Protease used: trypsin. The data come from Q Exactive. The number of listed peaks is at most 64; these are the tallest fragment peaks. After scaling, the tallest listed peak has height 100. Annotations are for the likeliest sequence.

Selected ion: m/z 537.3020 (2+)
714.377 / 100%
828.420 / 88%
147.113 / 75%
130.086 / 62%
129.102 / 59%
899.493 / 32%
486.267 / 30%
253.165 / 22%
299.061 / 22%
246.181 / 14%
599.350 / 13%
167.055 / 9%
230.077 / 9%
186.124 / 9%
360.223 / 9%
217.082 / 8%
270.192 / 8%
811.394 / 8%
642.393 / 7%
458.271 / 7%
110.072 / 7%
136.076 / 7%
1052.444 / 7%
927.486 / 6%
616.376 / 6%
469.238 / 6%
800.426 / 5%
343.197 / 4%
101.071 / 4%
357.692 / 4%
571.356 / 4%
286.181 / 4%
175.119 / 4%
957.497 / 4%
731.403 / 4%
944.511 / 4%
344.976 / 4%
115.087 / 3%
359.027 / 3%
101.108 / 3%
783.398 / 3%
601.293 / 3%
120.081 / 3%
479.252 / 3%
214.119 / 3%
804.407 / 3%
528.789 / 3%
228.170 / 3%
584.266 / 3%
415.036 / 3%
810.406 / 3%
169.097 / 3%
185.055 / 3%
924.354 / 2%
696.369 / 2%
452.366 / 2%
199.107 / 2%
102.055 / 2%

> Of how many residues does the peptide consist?
It has 9 residues.

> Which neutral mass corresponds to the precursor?
1072.589 Da, from (m/z − 1.00728) × 2.

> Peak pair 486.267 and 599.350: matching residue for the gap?
Peak-to-peak difference 113.083; matches leucine or isoleucine (L/I), residue mass 113.084.

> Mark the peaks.
m/z 147.113: y1 +K
m/z 246.181: y2 +V
m/z 360.223: y3 +N
m/z 804.407: y7
m/z 270.192: b2 +LR
m/z 486.267: b4 +SE
m/z 599.350: b5 +I
m/z 714.377: b6 +D
m/z 357.692: b6^2+
m/z 828.420: b7 +N
m/z 927.486: b8 +V
m/z 129.102: y1-18
m/z 130.086: y1-17
m/z 228.170: y2-18
m/z 343.197: y3-17
m/z 253.165: b2-17
m/z 469.238: b4-17
m/z 696.369: b6-18
m/z 810.406: b7-18
m/z 811.394: b7-17
m/z 458.271: a4
m/z 571.356: a5
m/z 800.426: a7
m/z 899.493: a8
m/z 528.789: parent-17^2+
m/z 186.124: int(NV-28)
m/z 214.119: int(NV)
m/z 217.082: int(SE)
m/z 230.077: int(DN)
m/z 101.108: imm. K
m/z 102.055: imm. E

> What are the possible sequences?
LRSEIDNVK (0.99)

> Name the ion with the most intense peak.
Assignment for m/z 714.377: b6, i.e. the first 6 residues (LRSEID), charge 1+.